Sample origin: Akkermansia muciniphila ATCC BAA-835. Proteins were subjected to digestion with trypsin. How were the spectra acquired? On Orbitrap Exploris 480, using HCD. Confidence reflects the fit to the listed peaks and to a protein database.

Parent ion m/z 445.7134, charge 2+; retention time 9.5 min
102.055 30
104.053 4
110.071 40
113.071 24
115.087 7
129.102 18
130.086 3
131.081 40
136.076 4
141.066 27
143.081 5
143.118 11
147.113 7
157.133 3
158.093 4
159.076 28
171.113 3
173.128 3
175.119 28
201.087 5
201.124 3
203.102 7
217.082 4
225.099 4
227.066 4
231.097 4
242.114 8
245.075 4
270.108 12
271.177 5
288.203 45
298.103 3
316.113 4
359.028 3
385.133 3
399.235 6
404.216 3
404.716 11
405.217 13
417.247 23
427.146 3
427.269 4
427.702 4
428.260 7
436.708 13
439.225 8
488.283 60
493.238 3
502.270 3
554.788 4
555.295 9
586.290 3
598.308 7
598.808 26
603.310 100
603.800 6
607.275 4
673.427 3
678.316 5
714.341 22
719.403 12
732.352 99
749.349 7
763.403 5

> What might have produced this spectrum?
GTEDAEIR
Assignment confidence: 99%
Close rivals: nothing close

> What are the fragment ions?
y1 at 175.119, y2 at 288.203, y3 at 417.247, y4 at 488.283, y5 at 603.310, y6 at 732.352, b2 at 159.076, y1-NH3 at 158.093, y2-NH3 at 271.177, y3-H2O at 399.235, y6-H2O at 714.341, b2-H2O at 141.066, b3-H2O at 270.108, b4-H2O at 385.133, a2 at 131.081, precursor-H2O 2+ at 436.708, int(AE) at 201.087, int(TE-CO) at 203.102, int(ED-CO) at 217.082, int(ED-H2O) at 227.066, int(TE) at 231.097, int(ED) at 245.075, int(EDA-H2O) at 298.103, int(EDA) at 316.113, imm E at 102.055

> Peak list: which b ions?
b2.

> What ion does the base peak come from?
Ion: y5. m/z: 603.310. Corresponds to the last 5 residues (DAEIR), charge 1+.

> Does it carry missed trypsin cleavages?
The peptide contains none.

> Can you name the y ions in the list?
y1, y2, y3, y4, y5 and y6.